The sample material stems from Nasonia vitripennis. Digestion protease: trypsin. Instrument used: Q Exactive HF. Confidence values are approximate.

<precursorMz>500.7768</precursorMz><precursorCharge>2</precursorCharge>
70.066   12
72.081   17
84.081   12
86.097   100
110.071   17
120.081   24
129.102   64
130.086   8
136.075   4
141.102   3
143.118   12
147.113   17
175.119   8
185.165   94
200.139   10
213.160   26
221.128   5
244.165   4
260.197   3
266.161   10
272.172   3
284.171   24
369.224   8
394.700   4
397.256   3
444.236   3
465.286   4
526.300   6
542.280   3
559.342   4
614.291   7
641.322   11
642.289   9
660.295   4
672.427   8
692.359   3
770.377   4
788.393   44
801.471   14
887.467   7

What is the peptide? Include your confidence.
{"IVFDELHK": "confident, 99%"}

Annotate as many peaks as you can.
* 72.081 = immonium V
* 84.081 = immonium K-NH3
* 86.097 = immonium L/I
* 110.071 = immonium H
* 120.081 = immonium F
* 129.102 = y1-H2O
* 130.086 = y1-NH3
* 147.113 = y1
* 185.165 = a2
* 213.160 = b2
* 266.161 = y2-H2O
* 284.171 = y2
* 394.700 = y6++
* 397.256 = y3
* 444.236 = y7++
* 526.300 = y4
* 641.322 = y5
* 770.377 = y6-H2O
* 788.393 = y6
* 887.467 = y7

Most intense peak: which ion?
m/z: 86.097 | Ion: immonium L/I | Description: the immonium ion of leucine or isoleucine

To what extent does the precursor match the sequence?
The deviation from the calculated m/z of 500.7767 is +0.1 ppm.

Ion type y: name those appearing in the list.
y1, y2, y3, y4, y5, y6 and y7.